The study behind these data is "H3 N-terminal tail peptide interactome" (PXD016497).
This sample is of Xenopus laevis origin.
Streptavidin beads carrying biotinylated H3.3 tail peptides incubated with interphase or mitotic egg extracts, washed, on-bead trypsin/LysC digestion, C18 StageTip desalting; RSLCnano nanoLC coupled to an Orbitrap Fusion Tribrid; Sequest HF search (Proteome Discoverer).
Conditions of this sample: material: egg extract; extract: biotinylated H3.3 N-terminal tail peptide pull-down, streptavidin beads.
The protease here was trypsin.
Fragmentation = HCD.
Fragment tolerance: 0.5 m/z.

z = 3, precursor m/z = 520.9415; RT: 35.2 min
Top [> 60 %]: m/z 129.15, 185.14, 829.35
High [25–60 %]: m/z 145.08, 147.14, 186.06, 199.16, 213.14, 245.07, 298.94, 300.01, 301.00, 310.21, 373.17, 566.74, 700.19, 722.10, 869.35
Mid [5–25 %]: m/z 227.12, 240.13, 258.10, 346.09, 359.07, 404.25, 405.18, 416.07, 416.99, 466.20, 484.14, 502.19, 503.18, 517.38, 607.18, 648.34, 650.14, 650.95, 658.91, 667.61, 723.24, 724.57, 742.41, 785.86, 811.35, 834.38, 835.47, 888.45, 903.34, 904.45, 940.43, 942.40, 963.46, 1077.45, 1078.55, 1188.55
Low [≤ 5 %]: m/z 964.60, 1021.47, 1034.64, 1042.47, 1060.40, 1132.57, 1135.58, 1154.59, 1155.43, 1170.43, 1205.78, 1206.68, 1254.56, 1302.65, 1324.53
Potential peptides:
1. IIEQNEWMIKEK (very strong)
Molecular formula: C70H113N17O21S; Theoretical neutral mass: 1559.8018 Da; Explained intensity: 29%; Bonds covered: 10 of 11; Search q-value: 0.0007; Order not fixed by the main ion series: K10-E11
Peak identities: 147.14 -> y(1) | 404.25 -> y(3) | 517.38 -> y(4) | 648.34 -> y(5) | 834.38 -> y(6) | 963.46 -> y(7) | 1077.45 -> y(8) | 1205.78 -> y(9) | 724.57 -> y(11)²⁺ | 227.12 -> b(2) | 484.14 -> b(4) | 129.15 -> y(1)-H2O | 258.10 -> y(2)-H2O | 1060.40 -> y(8)-NH3 | 1188.55 -> y(9)-NH3 | 658.91 -> y(10)-H2O²⁺ | 466.20 -> b(4)-H2O | 199.16 -> a(2) | 964.60 -> y(7) M+1 | 1078.55 -> y(8) M+1 | 1206.68 -> y(9) M+1